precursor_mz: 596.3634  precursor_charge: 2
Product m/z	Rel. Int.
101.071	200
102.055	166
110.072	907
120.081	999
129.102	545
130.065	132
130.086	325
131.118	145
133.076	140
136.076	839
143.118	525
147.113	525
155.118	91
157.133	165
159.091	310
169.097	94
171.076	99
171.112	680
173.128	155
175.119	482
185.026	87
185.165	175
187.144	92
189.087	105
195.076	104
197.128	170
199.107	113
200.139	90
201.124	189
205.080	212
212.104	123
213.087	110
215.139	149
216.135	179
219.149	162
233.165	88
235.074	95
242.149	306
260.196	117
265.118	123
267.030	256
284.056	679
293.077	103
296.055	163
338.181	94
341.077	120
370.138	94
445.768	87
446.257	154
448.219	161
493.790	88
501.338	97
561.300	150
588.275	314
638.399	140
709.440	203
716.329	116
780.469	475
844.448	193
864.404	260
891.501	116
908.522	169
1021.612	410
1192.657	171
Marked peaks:
mz,ion
147.113,y1 +K
260.196,y2 +L
501.338,y5 +IAG
638.399,y6 +H
709.440,y7 +A
780.469,y8 +A
908.522,y9 +Q
1021.612,y10 +L
171.112,b2 +AV
129.102,y1-H2O
130.086,y1-NH3
891.501,y9-NH3
446.257,y9-NH3++
143.118,a2
242.149,internal IAG
101.071,Q immonium
110.072,H immonium
Rank 1: AVLQAAHIAGLK (secure)
Error: -1.1 ppm
Intensity explained: 39%
Source protein: Hypoxia up-regulated protein 1 (hyou1, Q7ZUW2)
Position in protein: 179-190
Organism: Danio rerio
Neutral mass: 1190.712 Da

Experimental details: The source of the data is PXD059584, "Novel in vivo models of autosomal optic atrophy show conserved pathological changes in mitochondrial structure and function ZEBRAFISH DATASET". Derived from Danio rerio. Sample conditions: material: larval heads. The peptides come from proteins digested with trypsin. What were the spectra measured on? Q Exactive. Charge deconvolution was applied to those fragments whose charge was readable.